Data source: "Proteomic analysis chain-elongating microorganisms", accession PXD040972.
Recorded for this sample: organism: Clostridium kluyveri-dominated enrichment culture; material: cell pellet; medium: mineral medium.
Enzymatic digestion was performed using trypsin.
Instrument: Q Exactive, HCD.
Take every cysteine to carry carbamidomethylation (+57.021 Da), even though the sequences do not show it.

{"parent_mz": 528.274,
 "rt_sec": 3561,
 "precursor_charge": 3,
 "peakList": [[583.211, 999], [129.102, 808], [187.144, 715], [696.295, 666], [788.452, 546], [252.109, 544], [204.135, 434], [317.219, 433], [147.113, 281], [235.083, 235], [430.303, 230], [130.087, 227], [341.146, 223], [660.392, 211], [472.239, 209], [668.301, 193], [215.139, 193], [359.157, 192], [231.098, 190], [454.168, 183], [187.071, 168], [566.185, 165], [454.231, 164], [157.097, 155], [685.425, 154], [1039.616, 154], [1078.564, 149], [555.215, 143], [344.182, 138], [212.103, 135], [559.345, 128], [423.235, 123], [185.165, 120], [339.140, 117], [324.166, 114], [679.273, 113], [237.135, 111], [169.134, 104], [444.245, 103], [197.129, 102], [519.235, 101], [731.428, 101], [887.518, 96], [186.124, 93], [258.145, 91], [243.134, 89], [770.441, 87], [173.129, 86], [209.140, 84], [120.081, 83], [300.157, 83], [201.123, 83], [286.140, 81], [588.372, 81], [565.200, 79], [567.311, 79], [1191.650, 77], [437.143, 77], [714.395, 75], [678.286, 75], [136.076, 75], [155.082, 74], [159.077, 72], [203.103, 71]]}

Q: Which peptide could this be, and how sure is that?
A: NHSDEIVGATEIIGK 99%

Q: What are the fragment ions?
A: 129.102 [y1-H2O+]; 130.087 [y1-NH3+]; 147.113 [y1+]; 157.097 [VG internal]; 186.124 [y2-H2O+]; 203.103 [TE-CO internal]; 204.135 [y2+]; 215.139 [EI-CO internal]; 231.098 [TE internal]; 235.083 [b2-NH3+]; 243.134 [EI internal]; 252.109 [b2+]; 317.219 [y3+]; 339.140 [b3+]; 344.182 [TEI internal]; 359.157 [GATE internal]; 430.303 [y4+]; 437.143 [b4-NH3+]; 454.168 [b4+]; 555.215 [a5+]; 559.345 [y5+]; 565.200 [b5-H2O+]; 566.185 [b5-NH3+]; 583.211 [b5+]; 660.392 [y6+]; 668.301 [a6+]; 678.286 [b6-H2O+]; 679.273 [b6-NH3+]; 696.295 [b6+]; 731.428 [y7+]; 770.441 [y8-H2O+]; 788.452 [y8+]; 887.518 [y9+]

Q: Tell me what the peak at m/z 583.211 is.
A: The m/z 583.211 peak is b5+, meaning the first 5 residues (NHSDE), charge 1+.

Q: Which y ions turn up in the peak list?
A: y1, y2, y3, y4, y5, y6, y7, y8 and y9.

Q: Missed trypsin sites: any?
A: No site was missed.